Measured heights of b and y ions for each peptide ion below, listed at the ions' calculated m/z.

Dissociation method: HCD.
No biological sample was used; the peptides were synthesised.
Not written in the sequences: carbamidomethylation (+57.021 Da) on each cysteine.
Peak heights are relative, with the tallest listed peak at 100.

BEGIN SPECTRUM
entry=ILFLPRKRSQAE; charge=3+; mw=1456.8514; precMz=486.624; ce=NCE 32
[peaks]
MZ=227.175 | i=4.00 | assignment=b2
MZ=486.273 | i=5.00 | assignment=y8++
MZ=542.815 | i=6.00 | assignment=y9++
MZ=616.349 | i=100.00 | assignment=y10++
MZ=672.891 | i=56.98 | assignment=y11++
END SPECTRUM

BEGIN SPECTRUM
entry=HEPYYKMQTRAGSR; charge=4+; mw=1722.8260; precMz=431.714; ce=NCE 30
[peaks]
MZ=175.119 | i=4.00 | assignment=y1
MZ=267.109 | i=35.01 | assignment=b2
MZ=302.824 | i=1.00 | assignment=y8+++
MZ=319.172 | i=2.00 | assignment=y3
MZ=324.183 | i=4.00 | assignment=y6++
MZ=345.522 | i=5.00 | assignment=y9+++
MZ=364.162 | i=1.00 | assignment=b3
MZ=388.212 | i=22.00 | assignment=y7++
MZ=390.210 | i=4.00 | assignment=y4
MZ=399.877 | i=4.00 | assignment=y10+++
MZ=453.732 | i=100.00 | assignment=y8++
MZ=454.231 | i=42.99 | assignment=y11+++
MZ=486.582 | i=17.00 | assignment=y12+++
MZ=517.780 | i=56.98 | assignment=y9++
MZ=527.225 | i=18.99 | assignment=b4
MZ=599.311 | i=27.00 | assignment=y10++
MZ=680.843 | i=11.00 | assignment=y11++
MZ=690.288 | i=5.00 | assignment=b5
END SPECTRUM

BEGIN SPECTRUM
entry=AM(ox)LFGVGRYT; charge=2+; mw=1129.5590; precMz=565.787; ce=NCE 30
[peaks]
MZ=120.066 | i=2.00 | assignment=y1
MZ=219.080 | i=100.00 | assignment=b2
MZ=283.129 | i=3.00 | assignment=y2
MZ=332.164 | i=45.00 | assignment=b3
MZ=400.208 | i=1.00 | assignment=y7++
MZ=424.726 | i=2.00 | assignment=b8++
MZ=439.230 | i=2.00 | assignment=y3
MZ=479.232 | i=3.00 | assignment=b4
MZ=496.251 | i=31.01 | assignment=y4
MZ=530.268 | i=2.00 | assignment=y9++
MZ=536.254 | i=2.00 | assignment=b5
MZ=595.320 | i=10.00 | assignment=y5
MZ=635.322 | i=2.00 | assignment=b6
MZ=652.341 | i=83.98 | assignment=y6
MZ=799.410 | i=73.00 | assignment=y7
MZ=848.445 | i=2.00 | assignment=b8
MZ=912.494 | i=77.00 | assignment=y8
END SPECTRUM

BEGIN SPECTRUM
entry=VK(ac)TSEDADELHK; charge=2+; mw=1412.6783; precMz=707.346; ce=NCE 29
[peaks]
MZ=147.113 | i=4.00 | assignment=y1
MZ=270.181 | i=58.98 | assignment=b2
MZ=284.172 | i=13.00 | assignment=y2
MZ=371.229 | i=15.00 | assignment=b3
MZ=397.256 | i=6.00 | assignment=y3
MZ=458.261 | i=2.00 | assignment=b4
MZ=526.298 | i=8.00 | assignment=y4
MZ=572.759 | i=2.00 | assignment=y10++
MZ=634.294 | i=2.00 | assignment=b11++
MZ=641.325 | i=3.00 | assignment=y5
MZ=657.812 | i=23.00 | assignment=y11++
MZ=712.362 | i=10.00 | assignment=y6
MZ=827.389 | i=12.00 | assignment=y7
MZ=1043.464 | i=32.01 | assignment=y9
MZ=1144.512 | i=100.00 | assignment=y10
MZ=1314.617 | i=2.00 | assignment=y11
END SPECTRUM

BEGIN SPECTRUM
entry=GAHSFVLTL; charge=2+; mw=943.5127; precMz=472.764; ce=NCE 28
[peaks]
MZ=132.102 | i=52.00 | assignment=y1
MZ=233.150 | i=100.00 | assignment=y2
MZ=266.125 | i=12.00 | assignment=b3
MZ=346.234 | i=4.00 | assignment=y3
MZ=353.157 | i=11.00 | assignment=b4
MZ=356.692 | i=2.00 | assignment=b7++
MZ=407.216 | i=11.00 | assignment=b8++
MZ=500.225 | i=25.00 | assignment=b5
MZ=599.294 | i=95.02 | assignment=b6
MZ=712.378 | i=85.01 | assignment=b7
MZ=813.425 | i=27.00 | assignment=b8
END SPECTRUM

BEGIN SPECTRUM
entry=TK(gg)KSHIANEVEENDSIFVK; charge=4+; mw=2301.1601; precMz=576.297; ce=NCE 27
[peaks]
MZ=147.113 | i=9.00 | assignment=y1
MZ=246.181 | i=4.00 | assignment=y2
MZ=375.200 | i=2.00 | assignment=b9+++
MZ=393.250 | i=11.00 | assignment=y3
MZ=411.721 | i=2.00 | assignment=y7++
MZ=440.754 | i=3.00 | assignment=b7++
MZ=497.775 | i=14.00 | assignment=b8++
MZ=506.334 | i=6.00 | assignment=y4
MZ=562.296 | i=100.00 | assignment=b9++
MZ=570.608 | i=2.00 | assignment=b14+++
MZ=593.366 | i=16.00 | assignment=y5
MZ=611.831 | i=38.99 | assignment=b10++
MZ=676.352 | i=28.00 | assignment=b11++
MZ=696.379 | i=2.00 | assignment=b5
MZ=708.393 | i=14.00 | assignment=y6
MZ=740.873 | i=12.00 | assignment=b12++
MZ=747.360 | i=12.00 | assignment=y13++
MZ=797.895 | i=2.00 | assignment=b13++
MZ=809.463 | i=3.00 | assignment=b6
MZ=822.436 | i=18.01 | assignment=y7
MZ=855.408 | i=3.00 | assignment=b14++
MZ=880.500 | i=3.00 | assignment=b7
MZ=898.924 | i=2.00 | assignment=b15++
MZ=951.478 | i=12.00 | assignment=y8
MZ=1080.521 | i=10.00 | assignment=y9
MZ=1123.585 | i=2.00 | assignment=b9
END SPECTRUM

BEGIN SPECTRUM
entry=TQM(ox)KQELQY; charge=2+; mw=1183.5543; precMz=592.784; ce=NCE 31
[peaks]
MZ=182.081 | i=65.38 | assignment=y1
MZ=230.114 | i=100.00 | assignment=b2
MZ=310.140 | i=26.93 | assignment=y2
MZ=381.676 | i=30.76 | assignment=b6++
MZ=438.218 | i=34.62 | assignment=b7++
MZ=633.302 | i=34.62 | assignment=b5
MZ=762.345 | i=88.48 | assignment=b6
MZ=808.420 | i=23.07 | assignment=y6
MZ=875.429 | i=88.48 | assignment=b7
MZ=955.455 | i=50.00 | assignment=y7
END SPECTRUM

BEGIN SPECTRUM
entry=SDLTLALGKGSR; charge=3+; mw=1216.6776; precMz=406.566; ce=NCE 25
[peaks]
MZ=175.119 | i=2.00 | assignment=y1
MZ=203.066 | i=35.01 | assignment=b2
MZ=252.648 | i=3.00 | assignment=y5++
MZ=309.190 | i=11.00 | assignment=y6++
MZ=316.150 | i=4.00 | assignment=b3
MZ=319.172 | i=9.00 | assignment=y3
MZ=344.709 | i=26.00 | assignment=y7++
MZ=401.251 | i=52.98 | assignment=y8++
MZ=417.198 | i=2.00 | assignment=b4
MZ=447.267 | i=5.00 | assignment=y4
MZ=451.775 | i=98.00 | assignment=y9++
MZ=504.289 | i=36.01 | assignment=y5
MZ=508.317 | i=100.00 | assignment=y10++
MZ=565.830 | i=24.00 | assignment=y11++
MZ=617.373 | i=23.00 | assignment=y6
MZ=688.410 | i=31.01 | assignment=y7
MZ=801.494 | i=12.00 | assignment=y8
MZ=902.542 | i=3.00 | assignment=y9
END SPECTRUM

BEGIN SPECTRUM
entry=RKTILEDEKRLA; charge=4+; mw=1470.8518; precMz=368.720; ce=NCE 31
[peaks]
MZ=143.105 | i=6.38 | assignment=b2++
MZ=193.629 | i=19.15 | assignment=b3++
MZ=203.139 | i=12.77 | assignment=y2
MZ=244.171 | i=12.77 | assignment=y4++
MZ=250.171 | i=14.89 | assignment=b4++
MZ=285.203 | i=100.00 | assignment=b2
MZ=306.713 | i=6.38 | assignment=b5++
MZ=308.692 | i=51.07 | assignment=y5++
MZ=359.240 | i=87.26 | assignment=y3
MZ=366.206 | i=29.79 | assignment=y6++
MZ=371.235 | i=6.38 | assignment=b6++
MZ=386.251 | i=34.03 | assignment=b3
MZ=423.914 | i=4.25 | assignment=b10+++
MZ=428.748 | i=31.91 | assignment=b7++
MZ=430.727 | i=51.07 | assignment=y7++
MZ=487.269 | i=76.61 | assignment=y8++
MZ=487.335 | i=72.36 | assignment=y4
MZ=499.335 | i=44.68 | assignment=b4
MZ=543.811 | i=12.77 | assignment=y9++
MZ=612.419 | i=12.77 | assignment=b5
MZ=616.378 | i=40.43 | assignment=y5
MZ=731.405 | i=78.71 | assignment=y6
MZ=741.462 | i=6.38 | assignment=b6
MZ=856.489 | i=4.25 | assignment=b7
MZ=860.447 | i=55.32 | assignment=y7
MZ=973.531 | i=14.89 | assignment=y8
END SPECTRUM

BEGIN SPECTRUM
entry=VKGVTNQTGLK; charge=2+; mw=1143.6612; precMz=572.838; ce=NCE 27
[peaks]
MZ=147.113 | i=4.00 | assignment=y1
MZ=228.171 | i=22.00 | assignment=b2
MZ=285.192 | i=3.00 | assignment=b3
MZ=317.218 | i=2.00 | assignment=y3
MZ=384.261 | i=4.00 | assignment=b4
MZ=418.266 | i=3.00 | assignment=y4
MZ=485.308 | i=1.00 | assignment=b5
MZ=523.304 | i=50.98 | assignment=y10++
MZ=546.325 | i=2.00 | assignment=y5
MZ=660.367 | i=5.00 | assignment=y6
MZ=761.415 | i=24.00 | assignment=y7
MZ=860.484 | i=6.00 | assignment=y8
MZ=885.479 | i=2.00 | assignment=b9
MZ=917.505 | i=100.00 | assignment=y9
MZ=998.563 | i=4.00 | assignment=b10
MZ=1045.600 | i=1.00 | assignment=y10
END SPECTRUM

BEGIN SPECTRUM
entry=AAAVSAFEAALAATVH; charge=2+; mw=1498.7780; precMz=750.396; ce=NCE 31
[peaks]
MZ=143.081 | i=23.00 | assignment=b2
MZ=156.077 | i=30.00 | assignment=y1
MZ=214.119 | i=100.00 | assignment=b3
MZ=255.145 | i=11.00 | assignment=y2
MZ=313.187 | i=21.00 | assignment=b4
MZ=356.193 | i=21.00 | assignment=y3
MZ=400.219 | i=12.00 | assignment=b5
MZ=427.230 | i=25.00 | assignment=y4
MZ=471.256 | i=9.00 | assignment=b6
MZ=498.267 | i=27.00 | assignment=y5
MZ=611.351 | i=17.00 | assignment=y6
MZ=618.325 | i=3.00 | assignment=b7
MZ=682.388 | i=18.01 | assignment=y7
MZ=747.367 | i=4.00 | assignment=b8
MZ=753.425 | i=23.00 | assignment=y8
MZ=818.404 | i=3.00 | assignment=b9
MZ=882.468 | i=22.00 | assignment=y9
MZ=889.441 | i=3.00 | assignment=b10
MZ=1029.536 | i=30.00 | assignment=y10
MZ=1100.573 | i=15.00 | assignment=y11
MZ=1187.605 | i=37.99 | assignment=y12
MZ=1286.674 | i=3.00 | assignment=y13
END SPECTRUM

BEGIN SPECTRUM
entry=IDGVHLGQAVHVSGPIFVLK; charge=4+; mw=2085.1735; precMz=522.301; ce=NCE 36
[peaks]
MZ=147.113 | i=91.02 | assignment=y1
MZ=229.118 | i=22.00 | assignment=b2
MZ=260.197 | i=89.01 | assignment=y2
MZ=261.637 | i=3.00 | assignment=b5++
MZ=286.140 | i=6.00 | assignment=b3
MZ=359.265 | i=30.00 | assignment=y3
MZ=506.334 | i=35.01 | assignment=y4
MZ=522.267 | i=64.99 | assignment=b5
MZ=548.829 | i=32.01 | assignment=y10++
MZ=564.301 | i=17.00 | assignment=b11++
MZ=567.998 | i=20.00 | assignment=y16+++
MZ=613.836 | i=6.00 | assignment=b12++
MZ=619.418 | i=3.00 | assignment=y5
MZ=620.028 | i=5.00 | assignment=y18+++
MZ=633.882 | i=3.00 | assignment=y12++
MZ=635.351 | i=10.00 | assignment=b6
MZ=658.370 | i=18.99 | assignment=y19+++
MZ=685.862 | i=20.00 | assignment=b14++
MZ=716.471 | i=15.00 | assignment=y6
MZ=726.422 | i=29.00 | assignment=y14++
MZ=734.389 | i=73.00 | assignment=b15++
MZ=773.492 | i=27.00 | assignment=y7
MZ=782.964 | i=20.00 | assignment=y15++
MZ=820.431 | i=5.00 | assignment=b8
MZ=851.494 | i=10.00 | assignment=y16++
MZ=860.524 | i=100.00 | assignment=y8
MZ=891.468 | i=11.00 | assignment=b9
MZ=959.592 | i=43.99 | assignment=y9
MZ=990.537 | i=11.00 | assignment=b10
MZ=1096.651 | i=27.00 | assignment=y10
MZ=1195.720 | i=3.00 | assignment=y11
MZ=1451.837 | i=3.00 | assignment=y14
END SPECTRUM

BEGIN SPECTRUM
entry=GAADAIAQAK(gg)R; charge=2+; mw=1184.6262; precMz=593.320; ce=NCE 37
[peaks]
MZ=129.066 | i=15.00 | assignment=b2
MZ=175.119 | i=13.00 | assignment=y1
MZ=200.103 | i=11.00 | assignment=b3
MZ=315.130 | i=18.99 | assignment=b4
MZ=386.167 | i=15.00 | assignment=b5
MZ=417.257 | i=5.00 | assignment=y2
MZ=488.294 | i=14.00 | assignment=y3
MZ=499.251 | i=2.00 | assignment=b6
MZ=616.353 | i=25.00 | assignment=y4
MZ=687.390 | i=100.00 | assignment=y5
MZ=800.474 | i=40.99 | assignment=y6
MZ=871.511 | i=24.00 | assignment=y7
MZ=986.538 | i=18.01 | assignment=y8
MZ=1057.575 | i=4.00 | assignment=y9
END SPECTRUM